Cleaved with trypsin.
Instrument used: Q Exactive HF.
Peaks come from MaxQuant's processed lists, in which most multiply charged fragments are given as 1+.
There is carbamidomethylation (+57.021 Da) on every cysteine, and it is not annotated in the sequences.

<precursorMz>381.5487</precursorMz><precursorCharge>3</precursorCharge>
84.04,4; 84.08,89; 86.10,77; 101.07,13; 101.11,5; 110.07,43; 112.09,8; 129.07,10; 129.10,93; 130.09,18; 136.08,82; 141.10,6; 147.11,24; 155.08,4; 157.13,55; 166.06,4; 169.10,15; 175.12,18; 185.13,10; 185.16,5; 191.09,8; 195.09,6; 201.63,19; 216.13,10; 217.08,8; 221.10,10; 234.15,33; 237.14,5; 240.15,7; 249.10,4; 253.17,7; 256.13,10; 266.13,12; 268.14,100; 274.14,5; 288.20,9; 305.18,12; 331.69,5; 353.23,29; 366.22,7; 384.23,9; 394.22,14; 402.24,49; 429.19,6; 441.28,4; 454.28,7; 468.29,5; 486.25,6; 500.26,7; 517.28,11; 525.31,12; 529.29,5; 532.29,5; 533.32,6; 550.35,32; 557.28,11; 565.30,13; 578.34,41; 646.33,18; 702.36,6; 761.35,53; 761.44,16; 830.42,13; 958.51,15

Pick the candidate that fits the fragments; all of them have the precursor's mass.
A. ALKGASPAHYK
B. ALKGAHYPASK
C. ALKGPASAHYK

B, that is, ALKGAHYPASK. Ion types: b and y; matched: 6 for A, 11 for B and 4 for C.

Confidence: firm, 99%
Matched peaks:
y1: 147.11
y2: 234.15
y3: 305.18
y4: 402.24
y5: 565.30
y6: 702.36
y8: 830.42
y9: 958.51
b2: 185.13
b5: 441.28
b6: 578.34
y1-18: 129.10
y1-17: 130.09
y2-18: 216.13
y4-18: 384.23
a2: 157.13
a6: 550.35
int(GA-28): 101.07
int(GA): 129.07
int(PA-28): 141.10
int(PA): 169.10
int(PAS): 256.13
int(GAH): 266.13
int(KGAH): 394.22
int(GAHY): 429.19
imm(K-17): 84.08
imm(L/I): 86.10
imm(K): 101.11
imm(H): 110.07
imm(Y): 136.08